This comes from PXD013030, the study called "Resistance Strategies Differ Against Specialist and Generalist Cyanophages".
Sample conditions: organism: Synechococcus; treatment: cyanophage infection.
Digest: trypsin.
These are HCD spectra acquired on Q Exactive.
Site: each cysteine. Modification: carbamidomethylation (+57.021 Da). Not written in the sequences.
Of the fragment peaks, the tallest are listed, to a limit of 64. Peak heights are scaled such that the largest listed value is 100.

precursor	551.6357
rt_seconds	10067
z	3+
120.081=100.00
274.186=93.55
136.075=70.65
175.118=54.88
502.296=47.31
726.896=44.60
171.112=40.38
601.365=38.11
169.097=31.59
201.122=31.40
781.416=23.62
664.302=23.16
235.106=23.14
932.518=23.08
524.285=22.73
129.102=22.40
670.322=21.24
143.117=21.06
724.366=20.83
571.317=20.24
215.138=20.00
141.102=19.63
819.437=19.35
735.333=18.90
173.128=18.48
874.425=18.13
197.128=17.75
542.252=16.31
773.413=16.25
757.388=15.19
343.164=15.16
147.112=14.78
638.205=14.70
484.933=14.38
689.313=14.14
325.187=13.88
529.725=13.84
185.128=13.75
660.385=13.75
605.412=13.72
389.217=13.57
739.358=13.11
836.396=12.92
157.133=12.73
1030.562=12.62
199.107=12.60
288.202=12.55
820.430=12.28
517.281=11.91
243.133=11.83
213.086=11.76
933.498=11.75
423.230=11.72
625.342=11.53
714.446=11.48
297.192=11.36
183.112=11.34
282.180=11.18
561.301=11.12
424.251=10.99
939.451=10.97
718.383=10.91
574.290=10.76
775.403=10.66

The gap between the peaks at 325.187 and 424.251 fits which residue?
Between the peaks lies a gap of 99.064, matching valine (V), for which the residue mass is 99.068.

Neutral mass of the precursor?
1651.885 Da, obtained as 3 × (m/z − 1.00728).

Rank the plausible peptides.
AGPVVTDQGNLVLDVR
Chance of being right: 99%

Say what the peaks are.
175.118 is y1, 274.186 is y2, 297.192 is a4, 325.187 is b4, 389.217 is y3, 424.251 is b5, 502.296 is y4, 601.365 is y5, 714.446 is y6, 939.451 is b10